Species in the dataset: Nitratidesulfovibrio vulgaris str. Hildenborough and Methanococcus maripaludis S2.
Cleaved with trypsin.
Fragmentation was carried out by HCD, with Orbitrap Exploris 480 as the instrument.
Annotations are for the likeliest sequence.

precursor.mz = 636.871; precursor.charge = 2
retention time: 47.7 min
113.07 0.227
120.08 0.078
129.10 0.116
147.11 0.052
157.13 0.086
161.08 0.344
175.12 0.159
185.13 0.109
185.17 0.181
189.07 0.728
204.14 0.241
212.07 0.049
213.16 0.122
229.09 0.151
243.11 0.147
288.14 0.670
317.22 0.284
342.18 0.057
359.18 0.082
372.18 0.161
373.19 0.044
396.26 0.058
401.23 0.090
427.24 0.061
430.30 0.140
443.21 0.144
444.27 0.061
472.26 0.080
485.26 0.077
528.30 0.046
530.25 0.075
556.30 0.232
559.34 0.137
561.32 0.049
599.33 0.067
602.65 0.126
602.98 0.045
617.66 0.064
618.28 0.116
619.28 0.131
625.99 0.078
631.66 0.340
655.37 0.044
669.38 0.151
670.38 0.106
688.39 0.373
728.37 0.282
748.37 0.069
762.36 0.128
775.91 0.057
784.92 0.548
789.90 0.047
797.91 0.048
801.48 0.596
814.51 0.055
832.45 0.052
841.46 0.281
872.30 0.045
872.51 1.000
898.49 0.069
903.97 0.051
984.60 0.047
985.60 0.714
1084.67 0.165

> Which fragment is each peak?
147.11	y1 +K
204.14	y2 +G
317.22	y3 +L
430.30	y4 +I
559.34	y5 +E
688.39	y6 +E
801.48	y7 +L
872.51	y8 +A
985.60	y9 +L
1084.67	y10 +V
189.07	b2 +GM
288.14	b3 +V
401.23	b4 +L
472.26	b5 +A
129.10	y1-H2O
670.38	y6-H2O
161.08	a2
444.27	a5
157.13	int. LA-CO
185.13	int. LA
185.17	int. VL-CO
213.16	int. VL
372.18	int. LEE
443.21	int. ALEE
485.26	int. LEEI

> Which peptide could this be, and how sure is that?
GMVLALEEILGK (confidence 0.99)

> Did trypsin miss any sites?
None.

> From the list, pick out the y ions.
y1, y2, y3, y4, y5, y6, y7, y8, y9 and y10.